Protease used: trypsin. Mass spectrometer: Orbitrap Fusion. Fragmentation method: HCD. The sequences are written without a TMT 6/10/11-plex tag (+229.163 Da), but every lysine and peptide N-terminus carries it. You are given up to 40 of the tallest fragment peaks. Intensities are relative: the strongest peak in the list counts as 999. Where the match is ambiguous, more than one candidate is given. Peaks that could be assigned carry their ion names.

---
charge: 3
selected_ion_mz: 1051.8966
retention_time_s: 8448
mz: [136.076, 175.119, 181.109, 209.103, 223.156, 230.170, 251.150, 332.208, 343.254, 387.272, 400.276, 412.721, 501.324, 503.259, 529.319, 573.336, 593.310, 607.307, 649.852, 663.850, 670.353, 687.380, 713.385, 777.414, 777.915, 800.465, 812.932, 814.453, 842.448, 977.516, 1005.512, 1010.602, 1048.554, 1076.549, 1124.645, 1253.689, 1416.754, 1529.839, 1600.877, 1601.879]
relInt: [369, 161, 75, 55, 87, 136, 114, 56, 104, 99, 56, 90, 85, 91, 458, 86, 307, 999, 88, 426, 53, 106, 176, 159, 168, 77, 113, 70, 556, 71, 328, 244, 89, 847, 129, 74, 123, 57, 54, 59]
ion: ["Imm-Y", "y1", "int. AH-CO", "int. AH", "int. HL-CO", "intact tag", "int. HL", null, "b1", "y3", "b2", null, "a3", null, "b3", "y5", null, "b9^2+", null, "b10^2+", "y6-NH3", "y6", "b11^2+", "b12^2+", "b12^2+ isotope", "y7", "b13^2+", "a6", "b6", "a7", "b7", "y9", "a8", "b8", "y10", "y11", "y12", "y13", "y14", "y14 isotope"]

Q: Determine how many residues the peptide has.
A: The peptide has 26 residues.

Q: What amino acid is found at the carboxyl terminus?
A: R (arginine).

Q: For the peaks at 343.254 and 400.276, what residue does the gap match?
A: For a gap of 57.022, the match is glycine (G), with residue mass 57.021.

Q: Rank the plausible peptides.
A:
- LGEPSEYAHLVQAIYENPLLNGEVIR, probability 0.99

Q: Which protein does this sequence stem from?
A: 3-hydroxyacyl-CoA dehydrogenase type-2 (scu, O18404), residues 221 to 246.

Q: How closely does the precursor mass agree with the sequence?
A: The calculated m/z comes out at 1051.8976, for an error of -0.9 ppm.

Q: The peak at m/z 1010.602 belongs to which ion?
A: The ion y9 gives the peak at m/z 1010.602; it corresponds to the last 9 residues (PLLNGEVIR), charge 1+.